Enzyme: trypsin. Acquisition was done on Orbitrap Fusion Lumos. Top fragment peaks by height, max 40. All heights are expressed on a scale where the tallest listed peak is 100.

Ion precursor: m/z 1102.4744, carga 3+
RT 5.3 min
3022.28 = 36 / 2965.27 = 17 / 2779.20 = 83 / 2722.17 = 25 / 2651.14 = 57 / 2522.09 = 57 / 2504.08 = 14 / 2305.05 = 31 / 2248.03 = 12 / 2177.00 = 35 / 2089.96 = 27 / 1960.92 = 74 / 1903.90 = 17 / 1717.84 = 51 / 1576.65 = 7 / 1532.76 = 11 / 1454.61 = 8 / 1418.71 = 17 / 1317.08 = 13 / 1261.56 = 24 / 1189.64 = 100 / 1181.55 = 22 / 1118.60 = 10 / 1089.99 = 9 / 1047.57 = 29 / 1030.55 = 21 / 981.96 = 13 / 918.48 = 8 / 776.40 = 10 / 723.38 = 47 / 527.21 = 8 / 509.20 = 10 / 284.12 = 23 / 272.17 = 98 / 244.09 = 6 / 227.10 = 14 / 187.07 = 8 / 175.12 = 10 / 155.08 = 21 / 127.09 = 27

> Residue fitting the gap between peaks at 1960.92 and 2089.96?
The spacing comes out at 129.04. That corresponds to glutamate (E), residue mass 129.04.

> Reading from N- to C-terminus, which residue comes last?
Arginine (R)

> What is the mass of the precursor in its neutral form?
Take the m/z, subtract 1.00728, multiply what remains by 3, and you get 3304.401 Da.

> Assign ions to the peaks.
175.12 = y(1) | 272.17 = y(2) | 723.38 = y(7) | 1047.57 = y(10) | 1118.60 = y(11) | 1189.64 = y(12) | 1418.71 = y(15) | 1532.76 = y(16) | 1717.84 = y(18) | 1903.90 = y(20) | 1960.92 = y(21) | 2089.96 = y(22) | 2177.00 = y(23) | 2248.03 = y(24) | 2305.05 = y(25) | 1181.55 = y(26)++ | 2522.09 = y(27) | 1261.56 = y(27)++ | 2651.14 = y(28) | 2722.17 = y(29) | 2779.20 = y(30) | 1454.61 = y(31)++ | 2965.27 = y(32) | 3022.28 = y(33) | 155.08 = b(2) | 284.12 = b(3) | 527.21 = b(6) | 1030.55 = y(10)-NH3 | 2504.08 = y(27)-H2O | 1317.08 = y(28)-H2O++ | 509.20 = b(6)-H2O | 127.09 = a(2) | 187.07 = int(EG) | 227.10 = int(PE) | 244.09 = int(EGG)

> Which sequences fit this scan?
GPEGGEGAEC(+57.02)GGASEGGEGQNGGDAAPARPPAGEPR
How sure: near certain
Close rivals: none

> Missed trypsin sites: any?
Missed cleavages: none.